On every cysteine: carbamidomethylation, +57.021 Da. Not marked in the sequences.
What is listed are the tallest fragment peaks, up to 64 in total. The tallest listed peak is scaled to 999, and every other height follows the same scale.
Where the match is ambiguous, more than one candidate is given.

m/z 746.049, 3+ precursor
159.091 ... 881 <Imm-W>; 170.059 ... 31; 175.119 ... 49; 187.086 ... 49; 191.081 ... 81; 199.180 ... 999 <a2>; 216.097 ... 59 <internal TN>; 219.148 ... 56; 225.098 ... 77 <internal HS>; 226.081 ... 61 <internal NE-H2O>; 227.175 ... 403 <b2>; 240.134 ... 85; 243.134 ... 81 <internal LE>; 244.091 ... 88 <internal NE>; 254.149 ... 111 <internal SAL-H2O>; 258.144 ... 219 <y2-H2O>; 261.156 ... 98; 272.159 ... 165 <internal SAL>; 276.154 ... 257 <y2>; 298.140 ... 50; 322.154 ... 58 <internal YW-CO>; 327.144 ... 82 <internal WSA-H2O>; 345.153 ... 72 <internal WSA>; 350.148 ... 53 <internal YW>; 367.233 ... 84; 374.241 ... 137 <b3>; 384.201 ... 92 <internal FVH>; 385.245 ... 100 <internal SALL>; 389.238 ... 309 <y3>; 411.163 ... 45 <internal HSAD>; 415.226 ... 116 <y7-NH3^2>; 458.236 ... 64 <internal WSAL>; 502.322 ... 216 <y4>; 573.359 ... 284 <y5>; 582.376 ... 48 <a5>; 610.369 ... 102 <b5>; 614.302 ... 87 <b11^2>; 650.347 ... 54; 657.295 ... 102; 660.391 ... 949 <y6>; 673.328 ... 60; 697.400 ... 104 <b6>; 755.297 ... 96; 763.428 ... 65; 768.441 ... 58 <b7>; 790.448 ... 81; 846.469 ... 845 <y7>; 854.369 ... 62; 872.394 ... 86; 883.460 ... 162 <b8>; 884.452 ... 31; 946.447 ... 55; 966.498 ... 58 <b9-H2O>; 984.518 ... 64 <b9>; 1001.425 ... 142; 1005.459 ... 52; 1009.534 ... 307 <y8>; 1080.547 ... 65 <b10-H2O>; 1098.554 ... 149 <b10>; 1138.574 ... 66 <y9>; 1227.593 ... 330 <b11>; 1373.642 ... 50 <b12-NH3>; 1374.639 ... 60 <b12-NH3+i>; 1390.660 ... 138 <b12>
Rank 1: LIFVHSADTNEYWSALLEK
Confidence: 99%
Next best: none
Modifications: none
Explained intensity: 86%
Cleavages seen: 15 of 18
Order not shown by the fragments: V4-H5, E18-K19

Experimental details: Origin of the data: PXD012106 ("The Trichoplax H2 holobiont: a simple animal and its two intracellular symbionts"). The sample analysed here came from Trichoplax sp. H2. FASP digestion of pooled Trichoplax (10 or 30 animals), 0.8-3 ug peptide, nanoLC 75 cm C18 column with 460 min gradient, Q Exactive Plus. Experimental condition: material: whole animals. Protein digestion was performed with trypsin. Fragmented by HCD.